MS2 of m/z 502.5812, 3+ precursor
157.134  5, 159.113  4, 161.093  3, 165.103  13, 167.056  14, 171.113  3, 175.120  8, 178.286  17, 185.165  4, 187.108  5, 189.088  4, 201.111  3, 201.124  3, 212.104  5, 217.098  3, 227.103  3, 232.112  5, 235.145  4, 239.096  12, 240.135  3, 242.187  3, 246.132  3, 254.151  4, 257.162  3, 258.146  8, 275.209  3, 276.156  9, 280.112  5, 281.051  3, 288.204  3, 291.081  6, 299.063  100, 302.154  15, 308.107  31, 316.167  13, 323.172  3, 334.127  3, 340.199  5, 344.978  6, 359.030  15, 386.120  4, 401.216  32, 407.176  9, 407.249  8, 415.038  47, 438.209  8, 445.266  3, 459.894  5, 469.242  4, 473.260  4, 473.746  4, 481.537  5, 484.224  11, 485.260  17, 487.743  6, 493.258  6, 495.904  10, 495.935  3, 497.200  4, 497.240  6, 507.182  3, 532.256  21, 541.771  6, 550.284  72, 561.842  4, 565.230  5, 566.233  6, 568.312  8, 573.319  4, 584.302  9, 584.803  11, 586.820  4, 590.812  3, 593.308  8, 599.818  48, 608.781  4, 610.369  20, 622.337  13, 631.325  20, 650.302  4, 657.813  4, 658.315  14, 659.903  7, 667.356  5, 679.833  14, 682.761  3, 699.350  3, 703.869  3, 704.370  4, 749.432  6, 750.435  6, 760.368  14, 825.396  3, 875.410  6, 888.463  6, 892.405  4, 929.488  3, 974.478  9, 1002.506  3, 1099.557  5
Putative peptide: FC[Carbamidomethyl]VPNKEVMPER (confidence 0.99)
Chemical formula: C65H104N18O19S2
Calculated monoisotopic mass: 1504.7167 Da
Bonds covered: 10 of 11
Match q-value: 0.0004
Observed mass: 1504.722 Da
Order taken from the database: P10-E11
Fragment ions:
y(1) 175.120
y(3) 401.216
y(3)^2 201.111
y(4) 532.256
y(5) 631.325
y(5)^2 316.167
y(6) 760.368
y(7) 888.463
y(8) 1002.506
y(9) 1099.557
y(9)^2 550.284
y(10)^2 599.818
y(11)^2 679.833
b(2) 308.107
b(3) 407.176
b(7) 875.410
b(7)^2 438.209
b(8) 974.478
b(8)^2 487.743
y(9)-17^2 541.771
y(10)-18^2 590.812
a(2) 280.112
internal PNK 340.199
internal PNKE 469.242
internal PNKEV 568.312
internal PNKEVM 699.350

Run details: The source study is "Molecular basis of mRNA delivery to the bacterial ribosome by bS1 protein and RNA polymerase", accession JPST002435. Material from Escherichia coli was analysed. The study examines how the 30S ribosomal subunit is recruited to mRNAs by ribosomal protein bS1 and RNA polymerase, combining cryo-EM, single-molecule fluorescence and whole-cell cross-linking mass spectrometry. These runs are peptide size-exclusion fractions of one cross-linked E. coli sample enriched by RNA polymerase (RpoB) pull-down, each injected once or twice. Sample conditions: fraction: peptide SEC fraction 11. Proteins were cut into peptides with trypsin. Acquisition details: instrument Orbitrap Fusion Lumos, fragmentation HCD.